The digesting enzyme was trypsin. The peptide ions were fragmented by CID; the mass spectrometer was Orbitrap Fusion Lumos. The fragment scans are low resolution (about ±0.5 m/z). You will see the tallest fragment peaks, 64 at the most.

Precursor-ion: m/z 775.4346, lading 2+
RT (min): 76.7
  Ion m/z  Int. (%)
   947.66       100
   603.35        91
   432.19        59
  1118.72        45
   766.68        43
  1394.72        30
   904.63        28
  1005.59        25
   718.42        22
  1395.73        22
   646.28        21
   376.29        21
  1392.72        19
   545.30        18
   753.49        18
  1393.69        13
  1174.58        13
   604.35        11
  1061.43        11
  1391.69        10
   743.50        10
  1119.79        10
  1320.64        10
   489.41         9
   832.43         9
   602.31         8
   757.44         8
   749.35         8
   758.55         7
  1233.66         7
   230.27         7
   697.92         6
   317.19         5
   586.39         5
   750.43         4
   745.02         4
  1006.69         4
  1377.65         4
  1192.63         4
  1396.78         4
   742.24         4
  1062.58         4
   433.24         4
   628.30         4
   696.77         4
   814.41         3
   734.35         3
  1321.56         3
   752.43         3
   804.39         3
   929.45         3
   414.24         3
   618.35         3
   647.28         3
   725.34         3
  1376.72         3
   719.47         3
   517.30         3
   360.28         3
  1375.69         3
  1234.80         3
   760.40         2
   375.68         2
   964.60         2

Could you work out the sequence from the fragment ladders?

Precursor m/z 775.4346, charge 2+, neutral mass 1548.855 Da.

y ladder, read from the C-terminal end, beginning with water plus a proton (19.018):
y1 376.29: +357.27 = K(+229.16)
y2 489.41: +113.12 = L/I
y3 603.35: +113.94 = N
y4 718.42: +115.07 = D
y5 904.63: +186.21 = W
y6 1005.59: +100.96 = T
y7 1118.72: +113.13 = L/I
y8 1233.66: +114.94 = D
Step from the final y ion to the whole peptide (MH+): 316.20 = S with the terminal +229.16

The b ions, taken from the N-terminus, build up from a proton (1.007):
b1 317.19: +316.18 = S with the terminal +229.16
b2 432.19: +115.00 = D
b3 545.30: +113.11 = L/I
b4 646.28: +100.98 = T
b5 832.43: +186.15 = W
b6 947.66: +115.23 = D
b7 1061.43: +113.77 = N
b8 1174.58: +113.15 = L/I
Gap between the last b ion and the whole peptide (MH+, less water): 357.27 = K(+229.16)

Record: peptide (+229.16)-SDLTWDNLK(+229.16), matched; mass 1548.855 Da, calculated. The mass differences alone cannot distinguish L from I.

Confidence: 99%
Peak labels: 317.19 b1; 376.29 y1; 414.24 b2-H2O; 432.19 b2; 433.24 b2+i; 489.41 y2; 517.30 a3; 545.30 b3; 586.39 y3-NH3; 603.35 y3; 604.35 y3+i; 618.35 a4; 628.30 b4-H2O; 646.28 b4; 647.28 b4+i; 718.42 y4; 719.47 y4+i; 766.68 p-H2O²⁺; 804.39 a5; 814.41 b5-H2O; 832.43 b5; 904.63 y5; 929.45 b6-H2O; 947.66 b6; 1005.59 y6; 1006.69 y6+i; 1061.43 b7; 1062.58 b7+i; 1118.72 y7; 1119.79 y7+i; 1174.58 b8; 1233.66 y8; 1234.80 y8+i